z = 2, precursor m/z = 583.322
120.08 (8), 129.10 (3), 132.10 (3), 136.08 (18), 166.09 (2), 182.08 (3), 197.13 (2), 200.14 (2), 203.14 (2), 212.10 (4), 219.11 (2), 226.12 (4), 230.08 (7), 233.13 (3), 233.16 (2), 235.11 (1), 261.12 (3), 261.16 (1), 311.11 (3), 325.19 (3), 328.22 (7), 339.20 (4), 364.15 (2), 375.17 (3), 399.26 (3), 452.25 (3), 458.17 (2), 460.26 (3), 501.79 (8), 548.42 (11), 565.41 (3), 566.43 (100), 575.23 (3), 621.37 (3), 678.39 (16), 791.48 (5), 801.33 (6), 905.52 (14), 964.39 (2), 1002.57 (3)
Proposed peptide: YPNIGGIIRY
Reliability: near certain, 99%
Other possibilities: none
Modifications: none; Molecular formula: C55H84N14O14; Calculated monoisotopic mass: 1164.6291 Da; Bond coverage: 6 of 9; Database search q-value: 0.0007; From protein: Neutral amino acid transporter 9 (SLC38A9, Q8NBW4); Residues: 499-508; Neutral mass: 1164.629 Da; Stretches of unproven order: G6-R9
Marked peaks:
136.08 imm. Y
182.08 y1+
233.13 a2+
261.12 b2+
325.19 PNI internal
375.17 b3+
501.79 y9++
621.37 y5+
678.39 y6+
791.48 y7+
905.52 y8+
1002.57 y9+

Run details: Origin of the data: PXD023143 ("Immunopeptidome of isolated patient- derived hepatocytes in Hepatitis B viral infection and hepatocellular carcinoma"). Sample source (organism): Homo sapiens. Sample conditions: extract: HLA-I bound peptides (immunoprecipitation). Sample preparation did not include digestion with a protease. Which instrument and fragmentation? Orbitrap Fusion Lumos and HCD.